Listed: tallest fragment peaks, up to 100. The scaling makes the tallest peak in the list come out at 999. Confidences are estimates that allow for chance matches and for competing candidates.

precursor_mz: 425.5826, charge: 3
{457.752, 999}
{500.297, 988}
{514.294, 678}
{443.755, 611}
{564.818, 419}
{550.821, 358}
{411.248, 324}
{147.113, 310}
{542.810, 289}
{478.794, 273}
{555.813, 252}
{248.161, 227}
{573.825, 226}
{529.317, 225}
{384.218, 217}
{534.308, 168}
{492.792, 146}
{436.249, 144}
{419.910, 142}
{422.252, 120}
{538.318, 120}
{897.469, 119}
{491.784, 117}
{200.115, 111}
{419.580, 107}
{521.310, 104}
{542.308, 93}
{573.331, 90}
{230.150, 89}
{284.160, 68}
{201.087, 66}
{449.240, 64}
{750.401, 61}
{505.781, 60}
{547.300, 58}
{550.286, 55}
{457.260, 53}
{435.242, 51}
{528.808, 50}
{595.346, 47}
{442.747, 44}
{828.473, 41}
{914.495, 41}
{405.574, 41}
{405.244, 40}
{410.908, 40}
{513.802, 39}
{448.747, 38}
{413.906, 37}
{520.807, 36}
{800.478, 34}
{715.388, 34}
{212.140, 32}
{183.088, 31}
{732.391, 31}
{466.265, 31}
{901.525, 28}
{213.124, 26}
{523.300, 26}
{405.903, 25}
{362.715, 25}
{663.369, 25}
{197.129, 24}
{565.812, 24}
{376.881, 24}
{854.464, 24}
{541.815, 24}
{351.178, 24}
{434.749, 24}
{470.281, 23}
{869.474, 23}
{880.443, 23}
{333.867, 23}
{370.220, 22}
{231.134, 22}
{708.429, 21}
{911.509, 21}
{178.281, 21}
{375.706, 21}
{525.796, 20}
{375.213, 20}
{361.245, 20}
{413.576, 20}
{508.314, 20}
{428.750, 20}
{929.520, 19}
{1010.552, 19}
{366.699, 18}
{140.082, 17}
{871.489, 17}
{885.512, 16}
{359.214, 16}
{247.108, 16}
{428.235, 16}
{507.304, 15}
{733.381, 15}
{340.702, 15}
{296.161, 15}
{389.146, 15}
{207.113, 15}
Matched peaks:
140.082 b(2)-18^2+
147.113 y(1)
200.115 b(1)
230.150 y(2)-18
231.134 y(2)-17
248.161 y(2)
284.160 b(4)^2+
340.702 b(5)^2+
359.214 y(9)^3+
361.245 y(3)
375.213 b(6)-18^2+
375.706 b(6)-17^2+
384.218 b(6)^2+
419.580 p-18^3+
419.910 p-17^3+
448.747 b(7)-18^2+
449.240 b(7)-17^2+
457.752 b(7)^2+
505.781 b(8)-17^2+
508.314 y(4)
514.294 b(8)^2+
529.317 y(9)-18^2+
538.318 y(9)^2+
550.286 b(4)-17
555.813 b(9)-18^2+
564.818 b(9)^2+
595.346 y(5)
663.369 b(5)-17
708.429 y(6)
715.388 int. PNRLSF
750.401 b(6)-17
897.469 b(7)-17
914.495 b(7)
1010.552 b(8)-17
Call: [Carbamyl]-RPNRLSFITK
ID confidence: more likely than not

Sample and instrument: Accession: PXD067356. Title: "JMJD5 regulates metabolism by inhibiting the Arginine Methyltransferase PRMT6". The study's record names Homo sapiens and Mus musculus. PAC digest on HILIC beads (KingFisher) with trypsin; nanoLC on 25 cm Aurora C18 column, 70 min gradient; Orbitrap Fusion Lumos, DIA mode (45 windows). Digestion protease: trypsin. Instrument used: Orbitrap Fusion Lumos. Fragmentation used: HCD.